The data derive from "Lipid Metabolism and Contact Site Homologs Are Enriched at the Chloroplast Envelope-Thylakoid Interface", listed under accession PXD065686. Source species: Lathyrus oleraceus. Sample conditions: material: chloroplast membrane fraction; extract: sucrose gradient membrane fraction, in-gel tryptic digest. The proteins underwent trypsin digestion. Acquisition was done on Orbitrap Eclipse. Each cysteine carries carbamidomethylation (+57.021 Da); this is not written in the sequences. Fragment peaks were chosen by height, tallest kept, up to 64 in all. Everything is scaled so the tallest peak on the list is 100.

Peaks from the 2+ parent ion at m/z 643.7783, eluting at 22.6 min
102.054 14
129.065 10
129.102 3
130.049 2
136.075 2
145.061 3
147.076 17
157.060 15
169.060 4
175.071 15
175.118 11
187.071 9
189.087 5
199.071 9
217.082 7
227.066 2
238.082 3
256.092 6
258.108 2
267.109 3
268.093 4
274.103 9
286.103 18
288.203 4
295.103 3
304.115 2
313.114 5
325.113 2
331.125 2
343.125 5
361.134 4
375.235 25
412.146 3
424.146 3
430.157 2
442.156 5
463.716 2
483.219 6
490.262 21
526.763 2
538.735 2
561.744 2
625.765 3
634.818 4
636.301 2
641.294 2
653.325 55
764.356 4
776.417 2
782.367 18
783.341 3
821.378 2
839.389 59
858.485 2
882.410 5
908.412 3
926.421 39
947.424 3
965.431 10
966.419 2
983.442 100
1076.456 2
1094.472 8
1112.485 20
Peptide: SSEGSGEYDSLR - 0.99
Mods: none; Formula: C51H79N15O24; Calculated monoisotopic mass: 1285.5422 Da; Explained intensity: 87%; Backbone bonds with an ion: 10 of 11; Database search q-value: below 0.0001; Source protein: Uncharacterized protein (KIW84_041392, A0A9D5AP81); Taxon: Pisum sativum; Observed mass: 1285.542 Da; Order taken from the database: none
Peaks accounted for: 983.44 is y9 | 839.39 is y7 | 653.33 is y5 | 926.42 is y8 | 375.24 is y3 | 490.26 is y4 | 1112.49 is y10 | 286.10 is b3-H2O | 782.37 is y6 | 147.08 is a2 | 157.06 is b2-H2O | 175.07 is b2 | 102.05 is immonium E | 175.12 is y1 | 965.43 is y9-H2O | 274.10 is internal SEG | 199.07 is internal SE-H2O | 187.07 is internal EG | 1094.47 is y10-H2O | 217.08 is internal SE | 483.22 is y9-H2O 2+ | 256.09 is internal SEG-H2O | 343.13 is b4-H2O | 189.09 is internal SE-CO | 764.36 is y6-H2O | 288.20 is y2 | 361.13 is b4 | 169.06 is internal EG-H2O | 908.41 is y8-H2O | 145.06 is internal GS | 463.72 is y8 2+ | 821.38 is y7-H2O | 304.12 is b3 | 430.16 is b5-H2O | 331.13 is internal EGSG | 636.30 is y5-NH3 | 966.42 is y9-NH3 | 136.08 is immonium Y